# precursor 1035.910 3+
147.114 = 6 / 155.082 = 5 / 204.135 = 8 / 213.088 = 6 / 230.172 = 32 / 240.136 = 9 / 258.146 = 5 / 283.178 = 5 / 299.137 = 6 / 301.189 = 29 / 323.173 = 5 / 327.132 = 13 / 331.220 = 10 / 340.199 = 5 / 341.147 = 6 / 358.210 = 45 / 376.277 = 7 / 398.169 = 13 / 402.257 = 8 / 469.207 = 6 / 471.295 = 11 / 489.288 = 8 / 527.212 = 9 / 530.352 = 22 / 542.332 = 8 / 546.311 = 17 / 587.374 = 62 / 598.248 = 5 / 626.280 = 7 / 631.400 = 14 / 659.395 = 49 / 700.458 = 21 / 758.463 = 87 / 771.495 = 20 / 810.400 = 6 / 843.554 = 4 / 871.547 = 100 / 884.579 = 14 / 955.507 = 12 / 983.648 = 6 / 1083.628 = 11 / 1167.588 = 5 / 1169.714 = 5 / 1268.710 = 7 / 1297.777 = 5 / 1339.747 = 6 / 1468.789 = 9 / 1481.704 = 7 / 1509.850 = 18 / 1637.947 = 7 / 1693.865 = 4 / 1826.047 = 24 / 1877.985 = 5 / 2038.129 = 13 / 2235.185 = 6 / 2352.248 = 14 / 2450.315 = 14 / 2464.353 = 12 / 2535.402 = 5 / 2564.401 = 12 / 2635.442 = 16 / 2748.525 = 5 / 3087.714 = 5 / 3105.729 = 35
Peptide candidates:
#1 TASGIVIPDNAAEK[+229.1629]PDQGEVLAIGPGK[+229.1629] [good, 90%]
Mods: a TMT 6/10/11-plex tag on K14 and a TMT 6/10/11-plex tag on K27; Chemical formula: C131[13C]8H231N33[15N]2O44; Theoretical neutral mass: 3104.7123 Da; Explained intensity: 36%; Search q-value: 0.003; Species: Cupriavidus necator; Precursor neutral mass: 3104.708 Da
Interpreted peaks:
155.08: b2-H2O
230.17: cleaved tag
240.14: int SGI-H2O
258.15: int SGI
299.14: b4-H2O
327.13: int PDN
341.15: int PDQ
376.28: y1
398.17: int PDNA
469.21: int PDNAA
527.21: int PDQGE
530.35: y3
587.37: y4
598.25: int PDNAAE
626.28: int PDQGEV
700.46: y5
771.50: y6
884.58: y7
983.65: y8
1169.71: y10
1297.78: y11
1509.85: y13
2464.35: y20
3105.73: p

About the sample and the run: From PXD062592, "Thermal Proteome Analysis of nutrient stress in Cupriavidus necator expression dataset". Origin (species): Cupriavidus necator H16. Experimental condition: strain: H16; material: cells. Enzymatic digestion was performed using trypsin. The peptides were measured on Q Exactive. The peak lists were processed by MaxQuant, which moves fragments of known charge to their 1+ m/z.